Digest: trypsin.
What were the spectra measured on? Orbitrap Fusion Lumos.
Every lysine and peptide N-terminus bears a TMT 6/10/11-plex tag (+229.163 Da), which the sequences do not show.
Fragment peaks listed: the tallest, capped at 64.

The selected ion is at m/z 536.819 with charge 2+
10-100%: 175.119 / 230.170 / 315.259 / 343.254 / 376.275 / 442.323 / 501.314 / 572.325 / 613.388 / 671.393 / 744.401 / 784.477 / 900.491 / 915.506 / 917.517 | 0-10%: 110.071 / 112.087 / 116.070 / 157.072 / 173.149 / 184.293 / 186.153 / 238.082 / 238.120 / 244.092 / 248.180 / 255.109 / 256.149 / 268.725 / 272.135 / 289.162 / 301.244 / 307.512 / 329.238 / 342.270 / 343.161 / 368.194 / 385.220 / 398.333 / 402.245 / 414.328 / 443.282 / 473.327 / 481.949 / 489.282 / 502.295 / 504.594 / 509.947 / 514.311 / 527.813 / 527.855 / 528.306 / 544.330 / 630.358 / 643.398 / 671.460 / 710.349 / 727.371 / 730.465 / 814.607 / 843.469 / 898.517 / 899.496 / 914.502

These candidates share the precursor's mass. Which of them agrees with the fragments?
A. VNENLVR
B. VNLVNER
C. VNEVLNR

Best fit: C
b and y ions matched to peaks: 8 for A, 6 for B and 12 for C.

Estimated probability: 99%
Fragment ions:
175.119: y1 +R
289.162: y2 +N
402.245: y3 +L
501.314: y4 +V
630.358: y5 +E
744.401: y6 +N
329.238: b1 +V
443.282: b2 +N
572.325: b3 +E
671.393: b4 +V
784.477: b5 +L
898.517: b6 +N
272.135: y2-NH3
385.220: y3-NH3
727.371: y6-NH3
301.244: a1
544.330: a3
643.398: a4
527.813: p-H2O²⁺
528.306: p-NH3²⁺
343.161: int. NEV
112.087: immonium R-NH3
230.170: whole tag